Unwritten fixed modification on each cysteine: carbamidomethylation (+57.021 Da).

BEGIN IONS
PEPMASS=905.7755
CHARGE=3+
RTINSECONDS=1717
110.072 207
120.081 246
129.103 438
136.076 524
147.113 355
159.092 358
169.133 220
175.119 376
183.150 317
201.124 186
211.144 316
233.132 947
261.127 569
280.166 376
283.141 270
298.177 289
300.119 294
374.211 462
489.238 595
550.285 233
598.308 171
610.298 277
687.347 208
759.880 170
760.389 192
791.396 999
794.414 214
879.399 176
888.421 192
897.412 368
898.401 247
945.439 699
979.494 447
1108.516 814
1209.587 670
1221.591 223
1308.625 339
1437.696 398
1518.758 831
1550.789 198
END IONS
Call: VSNPSDGPSGWLPLSLYGNSHTSGSAK
Conf.: probable
Formula: C118H179N33O41
Calculated monoisotopic mass: 2714.2936 Da
Precursor error: +4.1 ppm
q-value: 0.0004
Measured neutral mass: 2714.305 Da
Order taken from the database: V1-G10, W11-L12, P13-L14, N19-S20, T22-A26
Ions assigned:
147.113: y1+
550.285: y6+
687.347: y7+
888.421: y9+
945.439: y10+
1108.516: y11+
1221.591: y12+
1308.625: y13+
1518.758: y15+
759.880: y15++
898.401: b10+
129.103: y1-H2O+
201.124: y2-NH3+
283.141: b3-H2O+
280.166: internal PLS-H2O
298.177: internal PLS
300.119: internal PSD
110.072: imm(H)
136.076: imm(Y)
159.092: imm(W)

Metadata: The peptides result from digestion with trypsin. For these measurements the instrument was Q Exactive.